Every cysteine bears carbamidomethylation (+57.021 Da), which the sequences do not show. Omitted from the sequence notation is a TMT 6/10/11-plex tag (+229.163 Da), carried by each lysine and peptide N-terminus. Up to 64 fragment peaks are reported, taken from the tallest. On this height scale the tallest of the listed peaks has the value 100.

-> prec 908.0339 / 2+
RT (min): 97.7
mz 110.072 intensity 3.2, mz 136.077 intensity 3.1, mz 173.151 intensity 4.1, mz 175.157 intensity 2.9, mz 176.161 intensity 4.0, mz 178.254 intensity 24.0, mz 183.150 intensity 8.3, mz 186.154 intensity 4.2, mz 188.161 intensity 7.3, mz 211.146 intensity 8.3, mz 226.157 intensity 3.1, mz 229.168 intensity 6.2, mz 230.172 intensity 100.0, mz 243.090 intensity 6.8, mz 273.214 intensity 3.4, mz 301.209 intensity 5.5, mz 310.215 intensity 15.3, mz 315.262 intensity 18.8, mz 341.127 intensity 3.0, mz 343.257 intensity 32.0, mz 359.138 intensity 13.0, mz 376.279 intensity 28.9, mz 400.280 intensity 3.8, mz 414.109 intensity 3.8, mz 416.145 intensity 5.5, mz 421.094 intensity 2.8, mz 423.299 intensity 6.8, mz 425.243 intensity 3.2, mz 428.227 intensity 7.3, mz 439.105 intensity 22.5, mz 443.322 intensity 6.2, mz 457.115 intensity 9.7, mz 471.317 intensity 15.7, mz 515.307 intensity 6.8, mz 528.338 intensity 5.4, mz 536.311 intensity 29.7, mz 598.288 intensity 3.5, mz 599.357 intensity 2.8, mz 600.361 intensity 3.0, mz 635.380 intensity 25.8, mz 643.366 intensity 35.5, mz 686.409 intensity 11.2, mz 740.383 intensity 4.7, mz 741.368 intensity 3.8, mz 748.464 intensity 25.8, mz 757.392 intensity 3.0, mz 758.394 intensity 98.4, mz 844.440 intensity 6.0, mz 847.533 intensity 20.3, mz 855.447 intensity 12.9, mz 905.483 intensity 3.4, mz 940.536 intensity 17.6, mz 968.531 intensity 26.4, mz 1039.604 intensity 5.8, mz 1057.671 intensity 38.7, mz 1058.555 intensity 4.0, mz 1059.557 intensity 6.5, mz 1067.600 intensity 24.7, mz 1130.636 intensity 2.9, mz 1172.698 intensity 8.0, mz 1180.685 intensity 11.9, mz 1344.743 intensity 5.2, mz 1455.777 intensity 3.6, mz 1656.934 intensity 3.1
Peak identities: 230.172 = intact tag, 758.394 = b5, 1057.671 = y7, 643.366 = b4, 343.257 = b1, 536.311 = y2, 376.279 = y1, 968.531 = b7, 635.380 = y3, 748.464 = y4, 1067.600 = b8, 847.533 = y5, 315.262 = a1, 940.536 = a7, 471.317 = b2, 310.215 = internal PIV, 855.447 = b6, 1180.685 = b9, 211.146 = internal PI, 183.150 = internal PI-CO, 1172.698 = y8, 423.299 = internal PIVI, 443.322 = a2, 1039.604 = a8, 416.145 = internal QGDD, 528.338 = b3, 1344.743 = y10, 740.383 = b5-H2O, 741.368 = b5-NH3, 1455.777 = y11-NH3, 425.243 = internal DPIV
Interpretation: LQGDDPIVIVCK, secure
Mods: only the fixed ones | Elemental formula: C75[13C]8H141N17[15N]2O23S | Calculated mass: 1814.0378 Da | Error: +8.5 ppm | Intensity explained: 77% | Bond coverage: 11 of 11 | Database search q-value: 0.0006 | From protein: Rhodanese domain protein (Dhaf_3866, B8FS94) | Neutral mass: 1814.053 Da | Peptide ends: one end was not made by the enzyme | Order taken from the database: none

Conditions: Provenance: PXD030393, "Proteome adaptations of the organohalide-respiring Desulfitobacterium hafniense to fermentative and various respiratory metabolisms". The material is from Desulfitobacterium hafniense DCB-2. Digest: trypsin. Fragmentation: HCD; instrument: Orbitrap Fusion Lumos.